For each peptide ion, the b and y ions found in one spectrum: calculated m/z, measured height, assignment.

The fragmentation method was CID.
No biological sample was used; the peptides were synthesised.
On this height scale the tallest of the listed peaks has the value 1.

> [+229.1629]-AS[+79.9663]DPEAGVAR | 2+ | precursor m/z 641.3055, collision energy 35
- 699.378|1.000 [y(7)]
- 583.233|0.620 [b(3)]
- 473.283|0.160 [y(5)]
- 814.405|0.130 [y(8)]
- 809.328|0.060 [b(5)]
- 468.206|0.040 [b(2)]
- 301.207|0.030 [b(1)]
- 402.246|0.020 [y(4)]
- 602.326|0.020 [y(6)]
- 880.365|0.020 [b(6)]
- 1036.455|0.020 [b(8)]
- 937.387|0.010 [b(7)]
- 1107.492|0.010 [b(9)]

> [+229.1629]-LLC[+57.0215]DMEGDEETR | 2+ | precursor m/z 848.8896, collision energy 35
- 731.396|1.000 [b(4)]
- 966.383|0.900 [y(8)]
- 1163.527|0.720 [b(8)]
- 534.252|0.540 [y(4)]
- 991.479|0.380 [b(6)]
- 706.300|0.320 [y(6)]
- 1421.613|0.310 [b(10)]
- 1354.525|0.270 [y(11)]
- 276.167|0.200 [y(2)]
- 1241.441|0.200 [y(10)]
- 343.254|0.180 [b(1)]
- 456.338|0.160 [b(2)]
- 1292.570|0.160 [b(9)]
- 862.436|0.110 [b(5)]
- 1081.410|0.100 [y(9)]
- 616.369|0.080 [b(3)]
- 405.209|0.070 [y(3)]
- 1048.500|0.050 [b(7)]
- 1522.660|0.050 [b(11)]
- 649.279|0.030 [y(5)]

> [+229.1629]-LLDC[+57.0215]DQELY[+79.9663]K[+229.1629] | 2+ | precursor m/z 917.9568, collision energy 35
- 846.423|1.000 [b(5)]
- 571.365|0.900 [b(3)]
- 732.389|0.250 [y(3)]
- 1264.548|0.230 [y(7)]
- 1103.524|0.220 [b(7)]
- 1379.575|0.200 [y(8)]
- 974.481|0.160 [b(6)]
- 1104.518|0.160 [y(6)]
- 456.338|0.150 [b(2)]
- 619.305|0.150 [y(2)]
- 343.254|0.140 [b(1)]
- 376.276|0.130 [y(1)]
- 1216.608|0.130 [b(8)]
- 1492.659|0.130 [y(9)]
- 731.396|0.090 [b(4)]
- 1459.638|0.090 [b(9)]
- 989.491|0.040 [y(5)]
- 861.432|0.030 [y(4)]
- 690.291|0.010 [y(8)++]
- 746.833|0.010 [y(9)++]

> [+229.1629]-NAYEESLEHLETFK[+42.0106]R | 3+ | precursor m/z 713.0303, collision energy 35
- 651.812|1.000 [b(9)++]
- 835.467|0.930 [y(6)]
- 722.383|0.870 [y(5)]
- 836.399|0.790 [b(5)]
- 1165.557|0.790 [b(8)]
- 486.767|0.690 [y(7)++]
- 772.875|0.510 [b(11)++]
- 593.341|0.490 [y(4)]
- 972.526|0.480 [y(7)]
- 923.431|0.270 [b(6)]
- 981.986|0.220 [b(14)++]
- 578.314|0.210 [b(3)]
- 1036.515|0.170 [b(7)]
- 1101.569|0.170 [y(8)]
- 492.293|0.150 [y(3)]
- 823.399|0.110 [b(12)++]
- 415.250|0.100 [b(2)]
- 897.439|0.090 [y(14)++]
- 707.356|0.080 [b(4)]
- 551.288|0.070 [y(8)++]
- 345.224|0.060 [y(2)]
- 896.933|0.060 [b(13)++]
- 344.213|0.050 [b(1)]
- 607.830|0.050 [y(9)++]
- 780.389|0.030 [y(12)++]
- 861.920|0.020 [y(13)++]
- 1214.653|0.020 [y(9)]
- 1302.616|0.020 [b(9)]
- 1301.685|0.010 [y(10)]